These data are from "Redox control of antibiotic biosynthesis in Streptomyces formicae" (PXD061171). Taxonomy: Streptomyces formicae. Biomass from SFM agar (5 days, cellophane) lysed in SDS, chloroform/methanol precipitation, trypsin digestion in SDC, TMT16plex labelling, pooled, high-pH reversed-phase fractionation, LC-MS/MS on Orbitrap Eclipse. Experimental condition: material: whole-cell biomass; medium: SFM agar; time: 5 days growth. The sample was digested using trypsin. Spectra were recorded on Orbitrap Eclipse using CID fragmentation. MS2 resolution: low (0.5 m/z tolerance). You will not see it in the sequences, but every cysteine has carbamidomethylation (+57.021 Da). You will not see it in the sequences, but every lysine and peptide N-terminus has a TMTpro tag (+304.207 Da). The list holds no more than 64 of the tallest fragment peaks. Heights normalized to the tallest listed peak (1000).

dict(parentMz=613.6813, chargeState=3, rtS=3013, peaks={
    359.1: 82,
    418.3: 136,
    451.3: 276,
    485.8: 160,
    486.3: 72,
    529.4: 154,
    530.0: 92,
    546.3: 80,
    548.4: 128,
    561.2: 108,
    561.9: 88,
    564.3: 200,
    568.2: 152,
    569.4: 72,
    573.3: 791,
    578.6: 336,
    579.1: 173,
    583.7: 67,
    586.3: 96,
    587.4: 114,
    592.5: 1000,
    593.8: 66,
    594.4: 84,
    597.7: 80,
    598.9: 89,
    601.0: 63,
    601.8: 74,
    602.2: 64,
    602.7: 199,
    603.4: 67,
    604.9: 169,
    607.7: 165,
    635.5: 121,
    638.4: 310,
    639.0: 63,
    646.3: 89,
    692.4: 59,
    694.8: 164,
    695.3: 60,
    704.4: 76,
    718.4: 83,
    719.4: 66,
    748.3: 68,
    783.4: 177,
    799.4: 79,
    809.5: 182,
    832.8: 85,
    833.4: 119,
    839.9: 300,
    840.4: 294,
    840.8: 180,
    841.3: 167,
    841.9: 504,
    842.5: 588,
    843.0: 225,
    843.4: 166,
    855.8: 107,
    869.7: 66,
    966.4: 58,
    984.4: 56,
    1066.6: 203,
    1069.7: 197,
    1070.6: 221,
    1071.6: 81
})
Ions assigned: 451.3 is y1 +K, 564.3 is y2 +L, 635.5 is y3 +A, 869.7 is y5 +SM(ox), 984.4 is y6 +D, 561.2 is y7(2+) +H, 546.3 is b2 +QL, 718.4 is b4 +AT, 485.8 is b6(2+) +HD, 638.4 is b9(2+) +SM(ox)A, 593.8 is b8-H2O(2+), 529.4 is b7(2+) or b2-NH3
Call: QLATHDSM(ox)ALK
Reliability: very strong
Mods: oxidation on M8; Calculated monoisotopic mass: 1838.0217 Da; Precursor mass error: +0.2 ppm; Share of listed intensity explained: 16%; Bonds covered: 7 of 10; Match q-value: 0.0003; Measured neutral mass: 1838.022 Da